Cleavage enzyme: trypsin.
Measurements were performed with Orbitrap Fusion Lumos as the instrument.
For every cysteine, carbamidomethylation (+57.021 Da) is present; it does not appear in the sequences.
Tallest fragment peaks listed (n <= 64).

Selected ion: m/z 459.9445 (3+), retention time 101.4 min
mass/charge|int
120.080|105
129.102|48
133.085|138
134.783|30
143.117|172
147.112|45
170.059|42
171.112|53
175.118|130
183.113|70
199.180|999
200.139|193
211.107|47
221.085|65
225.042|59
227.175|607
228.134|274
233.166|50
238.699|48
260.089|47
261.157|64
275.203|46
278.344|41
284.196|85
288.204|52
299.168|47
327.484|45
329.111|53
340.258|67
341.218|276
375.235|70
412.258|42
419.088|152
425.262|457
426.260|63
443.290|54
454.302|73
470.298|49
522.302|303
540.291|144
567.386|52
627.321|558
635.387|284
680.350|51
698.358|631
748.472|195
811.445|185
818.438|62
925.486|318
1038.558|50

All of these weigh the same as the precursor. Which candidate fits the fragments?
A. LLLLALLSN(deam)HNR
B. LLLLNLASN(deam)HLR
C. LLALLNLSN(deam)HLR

The peptide is LLLLNLASN(deam)HLR (B). Totals of matched b and y ions: 5 for A, 12 for B and 6 for C.

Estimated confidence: secure, 99%
Peak annotations:
y1+: 175.118
a2+: 199.180
internal-LN-CO: 200.139
b2+: 227.175
internal-LN: 228.134
y2+: 288.204
b3+: 340.258
internal-LLN: 341.218
internal-LNLA: 412.258
y3+: 425.262
internal-LLLN: 454.302
y4+: 540.291
b5+: 567.386
y5+: 627.321
y6-H2O+: 680.350
y6+: 698.358
y7+: 811.445
y8+: 925.486
y9+: 1038.558